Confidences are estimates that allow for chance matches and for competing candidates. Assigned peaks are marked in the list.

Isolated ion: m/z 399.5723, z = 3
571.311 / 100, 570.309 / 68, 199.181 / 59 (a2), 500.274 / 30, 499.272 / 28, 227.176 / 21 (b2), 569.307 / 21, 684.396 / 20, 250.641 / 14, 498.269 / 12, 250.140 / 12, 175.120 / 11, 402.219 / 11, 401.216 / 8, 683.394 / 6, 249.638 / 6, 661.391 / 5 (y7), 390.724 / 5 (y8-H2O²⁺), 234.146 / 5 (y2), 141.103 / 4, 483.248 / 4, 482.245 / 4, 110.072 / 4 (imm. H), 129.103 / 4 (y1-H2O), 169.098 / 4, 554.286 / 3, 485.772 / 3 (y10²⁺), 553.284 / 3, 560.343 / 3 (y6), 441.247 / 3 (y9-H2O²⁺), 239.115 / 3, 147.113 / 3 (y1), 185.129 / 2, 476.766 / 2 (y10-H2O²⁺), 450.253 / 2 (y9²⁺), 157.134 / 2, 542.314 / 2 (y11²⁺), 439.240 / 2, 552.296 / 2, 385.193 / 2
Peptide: LLATHTAAALSK
Confidence in the match: confident, 99%
Runners-up: none close
Formula: C53H93N15O16; Calculated monoisotopic mass: 1195.6925 Da; Intensity explained: 24%; Bond coverage: 7 of 11; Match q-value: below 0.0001; Protein match: NADH dehydrogenase [ubiquinone] flavoprotein 3, mitochondrial (Ndufv3, G3HLE5); Residues: 66-77; Protein's organism: Cricetulus griseus; Precursor neutral mass: 1195.695 Da; Order not shown by the fragments: T4-H5, A7-L10

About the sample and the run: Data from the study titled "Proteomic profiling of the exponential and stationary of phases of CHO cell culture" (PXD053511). Material from Cricetulus griseus was analysed. Experimental condition: strain: CHO-K1GS (non-antibody producing); material: cell pellet; medium: CD FortiCHO with 4 mM L-glutamine; treatment: cycloheximide before harvest; dose: 100 µg/ml for 5 min; time: 96 h (exponential phase). enzyme=trypsin. Acquisition details: instrument Orbitrap Eclipse, fragmentation HCD.